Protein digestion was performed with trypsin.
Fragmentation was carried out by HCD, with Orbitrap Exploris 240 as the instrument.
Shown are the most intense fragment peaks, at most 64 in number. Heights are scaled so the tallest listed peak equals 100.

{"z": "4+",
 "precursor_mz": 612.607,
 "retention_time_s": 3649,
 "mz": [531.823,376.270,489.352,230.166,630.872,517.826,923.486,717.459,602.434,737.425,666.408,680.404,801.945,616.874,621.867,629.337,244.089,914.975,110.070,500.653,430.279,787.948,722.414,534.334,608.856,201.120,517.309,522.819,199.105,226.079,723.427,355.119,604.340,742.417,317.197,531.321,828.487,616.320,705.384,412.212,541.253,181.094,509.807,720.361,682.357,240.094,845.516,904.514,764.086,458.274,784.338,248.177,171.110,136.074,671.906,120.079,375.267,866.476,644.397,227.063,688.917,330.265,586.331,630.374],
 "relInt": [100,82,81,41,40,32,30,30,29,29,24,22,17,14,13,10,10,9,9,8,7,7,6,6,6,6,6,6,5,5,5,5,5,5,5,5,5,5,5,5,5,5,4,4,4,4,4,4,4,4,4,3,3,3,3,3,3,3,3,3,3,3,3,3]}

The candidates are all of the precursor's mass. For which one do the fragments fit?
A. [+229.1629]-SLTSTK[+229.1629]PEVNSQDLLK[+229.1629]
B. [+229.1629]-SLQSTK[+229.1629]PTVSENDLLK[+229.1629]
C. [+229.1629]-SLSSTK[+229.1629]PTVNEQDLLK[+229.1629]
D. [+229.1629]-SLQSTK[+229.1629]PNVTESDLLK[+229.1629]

Option C. b and y ions matched in the spectrum: 9 for A, 7 for B, 15 for C and 7 for D.

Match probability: 0.99
Ion assignments:
mz,ion
171.11,internal PT-CO
181.09,internal PT-H2O
199.11,internal PT
201.12,internal LS
226.08,internal NE-H2O
230.17,whole tag
244.09,internal NE
317.20,b1
376.27,y1
412.21,internal PTVN
430.28,b2
489.35,y2
517.31,b3
522.82,b6-H2O 2+
531.82,b6 2+
541.25,internal PTVNE
586.33,b4-H2O
602.43,y3
604.34,b4
621.87,b8-H2O 2+
630.87,b8 2+
680.40,b9 2+
705.38,b5
717.46,y4
737.43,b10 2+
801.95,b11 2+
828.49,y5-NH3
845.52,y5
914.98,b13-NH3 2+
923.49,b13 2+